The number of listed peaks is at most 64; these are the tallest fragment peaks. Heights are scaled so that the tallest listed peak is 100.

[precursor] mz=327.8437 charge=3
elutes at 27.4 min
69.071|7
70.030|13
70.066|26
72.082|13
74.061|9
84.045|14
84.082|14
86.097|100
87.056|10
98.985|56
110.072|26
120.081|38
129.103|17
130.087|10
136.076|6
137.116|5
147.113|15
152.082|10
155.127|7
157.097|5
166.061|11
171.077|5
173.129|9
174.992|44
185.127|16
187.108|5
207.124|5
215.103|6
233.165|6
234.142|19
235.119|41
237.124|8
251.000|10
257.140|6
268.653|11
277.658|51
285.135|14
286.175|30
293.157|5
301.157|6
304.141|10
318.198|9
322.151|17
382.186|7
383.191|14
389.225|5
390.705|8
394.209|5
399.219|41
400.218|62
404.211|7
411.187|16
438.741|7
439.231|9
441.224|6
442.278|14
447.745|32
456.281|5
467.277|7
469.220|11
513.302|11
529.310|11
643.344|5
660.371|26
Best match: SPHFINTR(+10)
How sure: very strong
PTMs: a heavy SILAC label on R8 | Calculated mass: 980.5067 Da | Error: +2.6 ppm | Share of listed intensity explained: 56% | Cleavages seen: 7 of 7
Interpreted peaks:
86.097: immonium L/I
400.218: y3
235.119: internal-PH
399.219: y6^2
120.081: immonium F
447.745: y7^2
286.175: y2
110.072: immonium H
660.371: y5
70.066: immonium P
322.151: b3
185.127: y1
285.135: internal-HF
383.191: y3-NH3
469.220: b4
513.302: y4
304.141: b3-H2O
87.056: immonium N
74.061: immonium T
439.231: y7-NH3^2
390.705: y6-NH3^2
382.186: internal-PHF
438.741: y7-H2O^2
441.224: a4
257.140: internal-HF-CO
207.124: internal-PH-CO
157.097: a2
643.344: y5-NH3

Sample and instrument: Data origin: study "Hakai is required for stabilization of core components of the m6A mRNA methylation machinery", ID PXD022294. organism=Drosophila melanogaster. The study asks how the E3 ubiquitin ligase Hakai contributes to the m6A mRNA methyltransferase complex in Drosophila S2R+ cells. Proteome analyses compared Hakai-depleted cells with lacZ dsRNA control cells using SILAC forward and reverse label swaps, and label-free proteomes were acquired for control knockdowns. Recorded for this sample: strain: S2R+; material: cells; silac mix: Hakai knockdown (heavy) vs lacZ control knockdown (light), forward. Protease used: trypsin. Mass spectrometer: Q Exactive Plus. Fragmentation method: HCD.